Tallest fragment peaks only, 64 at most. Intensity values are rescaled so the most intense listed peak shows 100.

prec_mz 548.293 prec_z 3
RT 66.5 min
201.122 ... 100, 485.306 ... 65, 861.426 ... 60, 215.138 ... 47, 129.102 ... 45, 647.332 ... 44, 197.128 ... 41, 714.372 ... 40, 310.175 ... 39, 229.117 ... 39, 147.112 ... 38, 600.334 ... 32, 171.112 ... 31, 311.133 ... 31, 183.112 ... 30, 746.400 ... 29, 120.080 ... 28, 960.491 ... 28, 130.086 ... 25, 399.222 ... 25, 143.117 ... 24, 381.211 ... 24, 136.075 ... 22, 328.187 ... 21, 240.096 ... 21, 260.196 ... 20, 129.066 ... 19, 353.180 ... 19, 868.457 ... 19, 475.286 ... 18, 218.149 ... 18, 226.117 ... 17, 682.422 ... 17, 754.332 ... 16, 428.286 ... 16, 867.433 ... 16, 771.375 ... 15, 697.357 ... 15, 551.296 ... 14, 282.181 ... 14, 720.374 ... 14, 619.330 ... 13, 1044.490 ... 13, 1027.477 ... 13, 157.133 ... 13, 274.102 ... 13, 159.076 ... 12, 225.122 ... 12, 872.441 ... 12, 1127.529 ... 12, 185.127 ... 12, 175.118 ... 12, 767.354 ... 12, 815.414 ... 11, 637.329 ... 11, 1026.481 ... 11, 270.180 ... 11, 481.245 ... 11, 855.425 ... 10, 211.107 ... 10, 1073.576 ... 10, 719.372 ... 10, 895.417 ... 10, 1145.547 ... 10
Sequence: EIQQALVDVGDKEAK (high, 99%)
PTMs: none
Molecular formula: C70H119N19O26
Calculated monoisotopic mass: 1641.8574 Da
Backbone bonds with an ion: 8 of 14
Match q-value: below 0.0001
Neutral mass: 1641.857 Da
Peak annotations: 129.102: y1-H2O | 130.086: y1-NH3 | 147.112: y1 | 201.122: y2-NH3 | 215.138: a2 | 218.149: y2 | 225.122: b2-H2O | 353.180: b3-H2O | 475.286: y4 | 647.332: y6 | 746.400: y7 | 861.426: y8 | 960.491: y9 | 1073.576: y10
Likely co-fragmented peptide: EVVAVTGDGTNDGPALK (3+, m/z 548.28): 229.117: b2 | 260.196: y2 | 328.187: b3 | 399.222: b4 | 428.286: y4 | 485.306: y5 | 600.334: y6 | 714.372: y7 | 872.441: y9 | 1044.490: y11

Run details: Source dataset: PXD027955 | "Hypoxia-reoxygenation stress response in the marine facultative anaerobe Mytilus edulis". Sample species: Mytilus edulis. Proteins were subjected to digestion with trypsin. Data acquired on Q Exactive.